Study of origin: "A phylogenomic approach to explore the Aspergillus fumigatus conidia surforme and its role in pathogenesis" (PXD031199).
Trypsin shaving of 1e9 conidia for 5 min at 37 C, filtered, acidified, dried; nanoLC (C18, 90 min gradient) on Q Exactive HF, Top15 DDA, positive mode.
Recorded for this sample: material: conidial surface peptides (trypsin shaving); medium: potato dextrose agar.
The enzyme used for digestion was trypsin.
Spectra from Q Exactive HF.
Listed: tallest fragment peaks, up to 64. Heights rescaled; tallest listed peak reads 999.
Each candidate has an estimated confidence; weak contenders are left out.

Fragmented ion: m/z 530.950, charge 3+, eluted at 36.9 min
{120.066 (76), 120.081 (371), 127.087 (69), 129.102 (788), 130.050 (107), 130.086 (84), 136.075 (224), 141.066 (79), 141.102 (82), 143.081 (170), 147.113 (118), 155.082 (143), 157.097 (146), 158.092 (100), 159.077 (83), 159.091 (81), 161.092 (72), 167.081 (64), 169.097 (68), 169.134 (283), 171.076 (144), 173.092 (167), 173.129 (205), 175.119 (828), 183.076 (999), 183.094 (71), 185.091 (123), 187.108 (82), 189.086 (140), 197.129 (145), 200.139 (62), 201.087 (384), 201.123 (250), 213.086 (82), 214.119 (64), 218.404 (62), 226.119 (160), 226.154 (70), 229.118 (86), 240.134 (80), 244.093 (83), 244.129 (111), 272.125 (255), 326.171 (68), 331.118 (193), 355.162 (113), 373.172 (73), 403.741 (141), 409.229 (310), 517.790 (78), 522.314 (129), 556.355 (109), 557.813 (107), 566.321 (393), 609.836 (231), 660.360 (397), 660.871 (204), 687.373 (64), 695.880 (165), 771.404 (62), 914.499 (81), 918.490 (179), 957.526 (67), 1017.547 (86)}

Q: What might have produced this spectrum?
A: [+42.0106]-SAATSPVEQRLPHR
Confidence in the match: 0.99
Competing matches: none close

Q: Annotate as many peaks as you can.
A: 130.050: b1, 143.081: int AA, 157.097: int SP-CO, 158.092: y1-NH3, 161.092: int TS-CO, 167.081: int SP-H2O, 169.134: int PV-CO, 171.076: int TS-H2O, 173.092: a2, 175.119: y1, 183.076: b2-H2O, 185.091: int SP, 189.086: int TS, 197.129: int PV, 201.087: b2, 201.123: int VE-CO, 229.118: int VE, 244.129: a3, 272.125: b3, 326.171: int PVE, 355.162: b4-H2O, 373.172: b4, 403.741: y6++, 409.229: y3, 517.790: y8++, 522.314: y4, 557.813: y9-NH3++, 566.321: y9++, 609.836: y10++, 660.360: y11++, 687.373: y12-NH3++, 695.880: y12++, 918.490: y7-NH3, 1017.547: y8-NH3

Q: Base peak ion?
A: The m/z 183.076 peak is b2-H2O, meaning the first 2 residues (SA), charge 1+ after loss of water.

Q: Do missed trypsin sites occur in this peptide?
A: Missed cleavage count: 1; located after R10.

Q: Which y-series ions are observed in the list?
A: y1, y3, y4, y6, y8, y9, y10, y11 and y12.

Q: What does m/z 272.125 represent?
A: The peak at m/z 272.125 is assigned to b3, which represents the first 3 residues (SAA), charge 1+.